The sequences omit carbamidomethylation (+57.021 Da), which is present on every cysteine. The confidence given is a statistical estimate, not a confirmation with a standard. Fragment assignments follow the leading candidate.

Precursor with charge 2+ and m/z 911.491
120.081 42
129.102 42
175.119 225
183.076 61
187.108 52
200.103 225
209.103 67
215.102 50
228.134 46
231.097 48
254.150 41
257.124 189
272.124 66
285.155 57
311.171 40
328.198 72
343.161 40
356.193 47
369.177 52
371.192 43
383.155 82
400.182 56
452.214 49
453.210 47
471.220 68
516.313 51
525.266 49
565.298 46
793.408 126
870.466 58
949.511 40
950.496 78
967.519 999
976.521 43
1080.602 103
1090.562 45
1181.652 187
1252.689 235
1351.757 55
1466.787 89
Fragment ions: 175.119 y1, 516.313 y4, 870.466 y7, 967.519 y8, 1080.602 y9, 1181.652 y10, 1252.689 y11, 1351.757 y12, 1466.787 y13, 200.103 b2, 257.124 b3, 356.193 b4, 471.220 b5, 949.511 y8-H2O, 950.496 y8-NH3, 183.076 b2-NH3, 453.210 b5-H2O, 328.198 a4, 187.108 int. VD-CO, 215.102 int. VD, 272.124 int. GVD, 285.155 int. QGV, 371.192 int. QEI, 400.182 int. QGVD, 452.214 int. PPQE, 565.298 int. PPQEI
Possible identities: {"AQGVDVATIPPQEIIDR": 0.99}
PTMs: none | Molecular formula: C79H132N22O27 | Monoisotopic mass: 1820.9632 Da | Bond coverage: 11 of 16 | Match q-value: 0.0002 | From protein: Uncharacterized protein (Synpcc7942_0682, Q31QF5) | Species: Synechococcus elongatus | Observed mass: 1820.967 Da | Order not fixed by the main ion series: A1-Q2, P11-E13, I14-D16

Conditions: Sample from Synechococcus elongatus PCC 7942 = FACHB-805. Experimental condition: strain: PCC 7942; material: isolated thylakoid membranes; genotype: wild type; medium: BG11; treatment: growth light (40 µmol photons m-2 s-1); time: 14 days. Proteins were digested with trypsin. Data were collected on Q Exactive.